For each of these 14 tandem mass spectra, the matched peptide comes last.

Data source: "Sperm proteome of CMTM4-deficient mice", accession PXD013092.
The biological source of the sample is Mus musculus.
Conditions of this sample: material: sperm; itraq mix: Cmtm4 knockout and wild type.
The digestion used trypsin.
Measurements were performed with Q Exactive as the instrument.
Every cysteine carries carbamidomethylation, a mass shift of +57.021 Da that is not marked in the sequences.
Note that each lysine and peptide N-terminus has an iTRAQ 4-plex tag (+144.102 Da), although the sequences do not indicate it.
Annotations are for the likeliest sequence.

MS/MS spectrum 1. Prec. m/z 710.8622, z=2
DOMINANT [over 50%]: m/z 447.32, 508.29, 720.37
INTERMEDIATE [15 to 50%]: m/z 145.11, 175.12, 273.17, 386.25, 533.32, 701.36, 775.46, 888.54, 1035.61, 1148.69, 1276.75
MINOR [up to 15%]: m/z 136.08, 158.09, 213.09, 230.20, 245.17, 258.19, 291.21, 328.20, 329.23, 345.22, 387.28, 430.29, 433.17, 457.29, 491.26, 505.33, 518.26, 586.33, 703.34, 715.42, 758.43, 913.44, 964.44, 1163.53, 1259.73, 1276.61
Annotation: 175.12 y1 +R, 345.22 y3 +GL, 508.29 y4 +Y, 720.37 y6 +PD, 964.44 y8 +ED, 1163.53 y10 +AQ, 258.19 b1 +L, 329.23 b2 +A, 457.29 b3 +Q, 586.33 b4 +E, 701.36 b5 +D, 913.44 b7 +PD, 158.09 y1-NH3, 328.20 y3-NH3, 491.26 y4-NH3, 703.34 y6-NH3, 230.20 a1, 213.09 internal-DP, 433.17 internal-PDYG, 136.08 imm Y, 145.11 cleaved tag
Interpretation: LAQEDPDYGLR [99%]
Theoretical neutral mass: 1419.7116 Da
Bond coverage: 8 of 10

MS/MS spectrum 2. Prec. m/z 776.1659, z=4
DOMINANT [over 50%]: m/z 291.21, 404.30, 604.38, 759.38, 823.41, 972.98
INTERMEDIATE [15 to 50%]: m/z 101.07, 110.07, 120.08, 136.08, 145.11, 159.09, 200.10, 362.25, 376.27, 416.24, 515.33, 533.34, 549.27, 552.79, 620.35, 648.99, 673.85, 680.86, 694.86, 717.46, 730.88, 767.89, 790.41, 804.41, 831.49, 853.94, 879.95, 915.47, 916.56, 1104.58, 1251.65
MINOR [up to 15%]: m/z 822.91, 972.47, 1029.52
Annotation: 291.21 y1 +K, 404.30 y2 +L, 533.34 y3 +E, 604.38 y4 +A, 717.46 y5 +I, 916.56 y7 +AQ, 831.49 b5, 416.24 b5++, 1104.58 b8 +ASD, 552.79 b8++, 1251.65 b9 +F, 694.86 b10++ +H, 759.38 b11++ +E, 823.41 b12++ +Q, 549.27 b12+++, 879.95 b13++ +I, 915.47 b14++ +A, 972.98 b15++ +D, 648.99 b15+++, 1029.52 b16++ +L, 515.33 y3-H2O, 200.10 internal-QA, 101.07 imm Q, 110.07 imm H, 120.08 imm F, 145.11 cleaved tag
Interpretation: KLEGDASDFHEQIADLQAQIAELK [99%]
Theoretical neutral mass: 3100.6406 Da
Bond coverage: 16 of 23

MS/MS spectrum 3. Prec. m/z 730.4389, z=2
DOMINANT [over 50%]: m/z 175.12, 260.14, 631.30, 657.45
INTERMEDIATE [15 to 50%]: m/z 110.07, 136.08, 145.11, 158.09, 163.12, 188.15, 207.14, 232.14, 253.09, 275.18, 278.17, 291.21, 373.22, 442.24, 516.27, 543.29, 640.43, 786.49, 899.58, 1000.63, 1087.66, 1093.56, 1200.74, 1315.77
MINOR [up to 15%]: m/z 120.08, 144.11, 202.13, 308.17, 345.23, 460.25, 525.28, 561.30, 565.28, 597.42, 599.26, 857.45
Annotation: 175.12 y1 +R, 657.45 y4 +PLK, 786.49 y5 +E, 899.58 y6 +L, 1000.63 y7 +T, 1087.66 y8 +S, 1200.74 y9 +I, 260.14 b1 +D, 373.22 b2 +I, 460.25 b3 +S, 561.30 b4 +T, 158.09 y1-NH3, 640.43 y4-NH3, 442.24 b3-H2O, 543.29 b4-H2O, 232.14 a1, 345.23 a2, 145.11 cleaved tag
Interpretation: DISTLEPLKR [99%]
Theoretical neutral mass: 1458.8650 Da
Bond coverage: 7 of 9

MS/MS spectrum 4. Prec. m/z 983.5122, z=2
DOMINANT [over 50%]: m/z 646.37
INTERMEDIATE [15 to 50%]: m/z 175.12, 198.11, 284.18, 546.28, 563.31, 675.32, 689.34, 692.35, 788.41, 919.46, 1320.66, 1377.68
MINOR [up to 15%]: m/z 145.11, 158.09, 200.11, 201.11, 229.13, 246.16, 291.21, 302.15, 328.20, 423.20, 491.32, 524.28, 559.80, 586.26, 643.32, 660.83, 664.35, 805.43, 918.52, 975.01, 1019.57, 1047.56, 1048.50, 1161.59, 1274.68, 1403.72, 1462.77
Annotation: 175.12 y1 +R, 246.16 y2 +A, 646.37 y6, 919.46 y9 +ASD, 1161.59 y11 +LE, 1274.68 y12 +I, 1403.72 y13 +E, 563.31 b3 +RFD, 692.35 b4 +E, 805.43 b5 +I, 918.52 b6 +L, 1047.56 b7 +E, 559.80 b8++ +A, 1320.66 b10 +SD, 660.83 b10++, 1377.68 b11 +G, 689.34 b11++, 158.09 y1-NH3, 229.13 y2-NH3, 328.20 y3-NH3, 546.28 b3-NH3, 675.32 b4-NH3, 788.41 b5-NH3, 664.35 a4, 1019.57 a7, 975.01 precursor-NH3++, 302.15 internal-GIM, 145.11 cleaved tag
Interpretation: RFDEILEASDGIMVAR [99%]
Theoretical neutral mass: 1965.0111 Da
Bond coverage: 10 of 15

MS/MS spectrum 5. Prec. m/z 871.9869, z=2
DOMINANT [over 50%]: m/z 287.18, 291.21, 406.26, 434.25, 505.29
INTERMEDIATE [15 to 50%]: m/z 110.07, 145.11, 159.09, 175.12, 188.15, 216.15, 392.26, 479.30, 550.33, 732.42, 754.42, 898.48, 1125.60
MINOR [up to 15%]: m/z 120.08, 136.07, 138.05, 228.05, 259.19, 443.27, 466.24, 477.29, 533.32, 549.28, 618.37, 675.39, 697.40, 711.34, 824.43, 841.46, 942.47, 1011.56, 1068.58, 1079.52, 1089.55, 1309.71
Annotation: 291.21 y1 +K, 392.26 y2 +T, 479.30 y3 +S, 550.33 y4 +A, 697.40 y5 +F, 754.42 y6 +G, 841.46 y7 +S, 898.48 y8 +G, 1011.56 y9 +L, 1068.58 y10 +G, 1125.60 y11 +G, 1309.71 y13 +AL, 216.15 b1 +A, 287.18 b2 +A, 434.25 b3 +F, 505.29 b4 +A, 618.37 b5 +L, 675.39 b6 +G, 732.42 b7 +G, 824.43 y7-NH3, 188.15 a1, 259.19 a2, 406.26 a3, 477.29 a4, 120.08 imm F, 145.11 cleaved tag
Interpretation: AAFALGGLGSGFASTK [99%]
Theoretical neutral mass: 1741.9607 Da
Bond coverage: 15 of 15

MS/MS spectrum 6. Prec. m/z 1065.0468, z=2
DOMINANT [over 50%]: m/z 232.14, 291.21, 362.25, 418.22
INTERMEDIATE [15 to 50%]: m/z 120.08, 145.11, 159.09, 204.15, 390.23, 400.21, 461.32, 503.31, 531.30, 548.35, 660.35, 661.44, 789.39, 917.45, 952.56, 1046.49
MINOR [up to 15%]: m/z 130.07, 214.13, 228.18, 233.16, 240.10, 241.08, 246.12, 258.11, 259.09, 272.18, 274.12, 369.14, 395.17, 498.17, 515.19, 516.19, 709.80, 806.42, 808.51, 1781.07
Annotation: 291.21 y1 +K, 362.25 y2 +A, 461.32 y3 +V, 548.35 y4 +S, 661.44 y5 +L, 808.51 y6 +F, 952.56 y8 +GS, 232.14 b1 +S, 418.22 b2 +W, 531.30 b3 +I, 660.35 b4 +E, 789.39 b5 +E, 917.45 b6 +Q, 1046.49 b7 +E, 400.21 b2-H2O, 204.15 a1, 390.23 a2, 503.31 a3, 240.10 internal-EQ-H2O, 241.08 internal-EE-H2O, 258.11 internal-EQ, 259.09 internal-EE, 120.08 imm F, 159.09 imm W, 145.11 cleaved tag
Interpretation: SWIEEQEMGSFLSVAK [99%]
Theoretical neutral mass: 2128.0754 Da
Bond coverage: 14 of 15

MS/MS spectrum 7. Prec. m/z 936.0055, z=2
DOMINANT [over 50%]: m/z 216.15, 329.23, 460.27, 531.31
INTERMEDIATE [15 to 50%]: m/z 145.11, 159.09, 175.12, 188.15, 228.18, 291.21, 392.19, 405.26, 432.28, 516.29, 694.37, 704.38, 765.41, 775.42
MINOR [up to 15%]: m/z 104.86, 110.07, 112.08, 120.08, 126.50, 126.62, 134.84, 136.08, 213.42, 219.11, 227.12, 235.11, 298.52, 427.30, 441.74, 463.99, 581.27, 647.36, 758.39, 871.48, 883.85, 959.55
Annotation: 291.21 y1 +K, 405.26 y2 +N, 647.36 y4 +NQ, 704.38 y5 +G, 775.42 y6 +A, 959.55 y8 +AL, 216.15 b1 +A, 329.23 b2 +L, 460.27 b3 +M, 531.31 b4 +A, 694.37 b5 +Y, 765.41 b6 +A, 516.29 y3-NH3, 758.39 y6-NH3, 871.48 y7-NH3, 188.15 a1, 432.28 a3, 219.11 internal-AF, 235.11 internal-AY, 120.08 imm F, 136.08 imm Y, 145.11 cleaved tag
Interpretation: ALMAYAFALAGNQNK [99%]
Theoretical neutral mass: 1870.0015 Da
Bond coverage: 12 of 14

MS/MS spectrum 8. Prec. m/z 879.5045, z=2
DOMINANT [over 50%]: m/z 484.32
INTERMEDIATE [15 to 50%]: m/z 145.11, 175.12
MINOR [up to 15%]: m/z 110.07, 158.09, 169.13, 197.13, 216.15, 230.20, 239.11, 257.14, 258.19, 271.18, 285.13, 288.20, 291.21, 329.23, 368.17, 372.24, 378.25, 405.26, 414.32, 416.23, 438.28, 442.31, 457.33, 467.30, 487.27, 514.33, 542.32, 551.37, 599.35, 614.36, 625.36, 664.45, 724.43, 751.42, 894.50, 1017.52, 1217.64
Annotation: 291.21 y1 +K, 378.25 y2 +S, 894.50 y8, 258.19 b1 +L, 372.24 b2 +N, 614.36 b4 +LE, 751.42 b5 +H, 230.20 a1, 457.33 a3, 110.07 imm H, 145.11 cleaved tag
Interpretation: LNLEHIATSSAVSK [99%]
Theoretical neutral mass: 1756.9927 Da
Bond coverage: 7 of 13

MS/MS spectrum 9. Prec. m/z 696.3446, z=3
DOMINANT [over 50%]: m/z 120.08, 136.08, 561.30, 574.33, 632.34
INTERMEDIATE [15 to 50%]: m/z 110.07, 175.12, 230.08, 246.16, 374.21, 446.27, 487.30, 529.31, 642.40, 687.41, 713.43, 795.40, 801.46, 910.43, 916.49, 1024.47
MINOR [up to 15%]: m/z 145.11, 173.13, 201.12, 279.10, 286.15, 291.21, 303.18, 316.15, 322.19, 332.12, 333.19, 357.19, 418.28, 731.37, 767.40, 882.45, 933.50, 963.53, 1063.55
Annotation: 175.12 y1 +R, 303.18 y2 +Q, 374.21 y3 +A, 487.30 y4 +L, 574.33 y5 +S, 687.41 y6 +I, 801.46 y7 +N, 916.49 y8 +D, 1063.55 y9 +F, 246.16 b1 +T, 333.19 b2 +S, 446.27 b3 +I, 561.30 b4 +D, 632.34 b5 +A, 795.40 b6 +Y, 910.43 b7 +D, 1024.47 b8 +N, 286.15 y2-NH3, 357.19 y3-NH3, 418.28 a3, 767.40 a6, 173.13 internal-SI-CO, 201.12 internal-SI, 230.08 internal-DN, 279.10 internal-YD, 316.15 internal-SID, 120.08 imm F, 136.08 imm Y, 145.11 cleaved tag
Interpretation: TSIDAYDNFDNISLAQR [99%]
Theoretical neutral mass: 2086.0089 Da
Bond coverage: 16 of 16

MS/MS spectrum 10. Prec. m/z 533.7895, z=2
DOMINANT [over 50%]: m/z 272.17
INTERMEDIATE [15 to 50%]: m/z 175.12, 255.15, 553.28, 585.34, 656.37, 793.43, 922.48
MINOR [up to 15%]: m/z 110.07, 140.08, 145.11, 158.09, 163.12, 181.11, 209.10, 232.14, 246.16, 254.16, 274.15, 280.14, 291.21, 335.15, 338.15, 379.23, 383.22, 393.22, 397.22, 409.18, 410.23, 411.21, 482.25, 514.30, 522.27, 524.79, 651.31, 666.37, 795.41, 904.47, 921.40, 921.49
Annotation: 175.12 y1 +R, 272.17 y2 +P, 514.30 y4 +LE, 585.34 y5 +A, 656.37 y6 +A, 793.43 y7 +H, 397.22 y7++, 274.15 b1 +E, 411.21 b2 +H, 482.25 b3 +A, 553.28 b4 +A, 666.37 b5 +L, 795.41 b6 +E, 158.09 y1-NH3, 254.16 y2-H2O, 255.15 y2-NH3, 246.16 a1, 383.22 a2, 524.79 precursor-H2O++, 181.11 internal-HA-CO, 209.10 internal-HA, 280.14 internal-HAA, 393.22 internal-HAAL, 110.07 imm H, 145.11 cleaved tag
Interpretation: EHAALEPR [99%]
Theoretical neutral mass: 1065.5689 Da
Bond coverage: 7 of 7

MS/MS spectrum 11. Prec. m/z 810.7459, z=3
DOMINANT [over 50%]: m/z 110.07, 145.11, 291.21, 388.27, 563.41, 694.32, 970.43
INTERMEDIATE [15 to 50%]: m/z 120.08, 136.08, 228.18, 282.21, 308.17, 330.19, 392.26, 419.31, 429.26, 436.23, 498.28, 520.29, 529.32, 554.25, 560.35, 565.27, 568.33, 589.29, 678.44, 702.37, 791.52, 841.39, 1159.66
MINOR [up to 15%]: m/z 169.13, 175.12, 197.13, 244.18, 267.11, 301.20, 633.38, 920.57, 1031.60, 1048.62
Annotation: 291.21 y1 +K, 563.41 y2 +K, 282.21 y2++, 678.44 y3 +D, 791.52 y4 +L, 920.57 y5 +E, 1048.62 y6 +Q, 308.17 b1 +Y, 436.23 b2 +Q, 565.27 b3 +E, 694.32 b4 +E, 841.39 b5 +F, 970.43 b6 +E, 554.25 b7++ +H, 1031.60 y6-NH3, 1159.66 y7-NH3, 267.11 internal-EH, 110.07 imm H, 120.08 imm F, 136.08 imm Y, 145.11 cleaved tag
Interpretation: YQEEFEHFQQELDKK [99%]
Theoretical neutral mass: 2429.2229 Da
Bond coverage: 13 of 14

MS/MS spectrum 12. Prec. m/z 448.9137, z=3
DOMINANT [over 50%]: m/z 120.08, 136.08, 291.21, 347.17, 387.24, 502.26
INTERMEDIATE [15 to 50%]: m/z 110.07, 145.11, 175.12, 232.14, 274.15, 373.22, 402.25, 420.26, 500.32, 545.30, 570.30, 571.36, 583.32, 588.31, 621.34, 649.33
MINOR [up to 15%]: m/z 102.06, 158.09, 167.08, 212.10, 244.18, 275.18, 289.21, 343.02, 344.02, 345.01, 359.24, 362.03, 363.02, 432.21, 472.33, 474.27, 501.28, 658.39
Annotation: 291.21 y1 +K, 420.26 y2 +E, 583.32 y3 +Y, 244.18 b1 +V, 373.22 b2 +E, 502.26 b3 +E, 649.33 b4 +F, 402.25 y2-H2O, 474.27 a3, 621.34 a4, 102.06 imm E, 120.08 imm F, 136.08 imm Y, 145.11 cleaved tag
Interpretation: VEEFLYEK [99%]
Theoretical neutral mass: 1343.7217 Da
Bond coverage: 7 of 7

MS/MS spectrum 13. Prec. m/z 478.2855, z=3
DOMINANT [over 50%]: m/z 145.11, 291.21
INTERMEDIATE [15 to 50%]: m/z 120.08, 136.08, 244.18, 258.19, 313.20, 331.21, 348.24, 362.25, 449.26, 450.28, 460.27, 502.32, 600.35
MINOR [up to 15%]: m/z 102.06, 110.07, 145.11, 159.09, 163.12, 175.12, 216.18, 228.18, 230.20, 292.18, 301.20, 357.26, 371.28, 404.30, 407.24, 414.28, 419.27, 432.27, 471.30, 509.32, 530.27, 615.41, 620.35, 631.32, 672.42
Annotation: 291.21 y1 +K, 348.24 y2 +G, 419.27 y3 +A, 258.19 b1 +L, 371.28 b2 +L, 502.32 b3 +M, 615.41 b4 +L, 672.42 b5 +G, 331.21 y2-NH3, 631.32 y5-NH3, 230.20 a1, 145.11 cleaved tag
Interpretation: LLMLGLDNAGK [99%]
Theoretical neutral mass: 1431.8363 Da
Bond coverage: 8 of 10

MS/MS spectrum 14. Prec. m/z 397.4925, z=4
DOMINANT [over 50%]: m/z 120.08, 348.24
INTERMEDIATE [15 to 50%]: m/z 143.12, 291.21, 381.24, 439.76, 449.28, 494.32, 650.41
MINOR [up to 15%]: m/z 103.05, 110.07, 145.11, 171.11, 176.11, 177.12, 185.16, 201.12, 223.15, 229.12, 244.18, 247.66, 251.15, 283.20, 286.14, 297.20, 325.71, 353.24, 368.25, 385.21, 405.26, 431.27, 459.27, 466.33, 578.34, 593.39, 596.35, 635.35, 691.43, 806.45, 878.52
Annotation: 291.21 y1 +K, 348.24 y2 +G, 449.28 y3 +T, 596.35 y4 +F, 244.18 b1 +V, 381.24 b2 +H, 494.32 b3 +L, 247.66 b3++, 593.39 b4 +V, 297.20 b4++, 650.41 b5 +G, 325.71 b5++, 878.52 b7 +ID, 439.76 b7++, 431.27 y3-H2O, 578.34 y4-H2O, 691.43 y5-H2O, 806.45 y6-H2O, 353.24 a2, 466.33 a3, 143.12 internal-GI-CO, 171.11 internal-GI, 201.12 internal-ID-CO, 223.15 internal-HL-CO, 229.12 internal-ID, 251.15 internal-HL, 286.14 internal-GID, 385.21 internal-VGID, 110.07 imm H, 120.08 imm F, 145.11 cleaved tag
Interpretation: VHLVGIDIFTGK [99%]
Theoretical neutral mass: 1585.9435 Da
Bond coverage: 10 of 11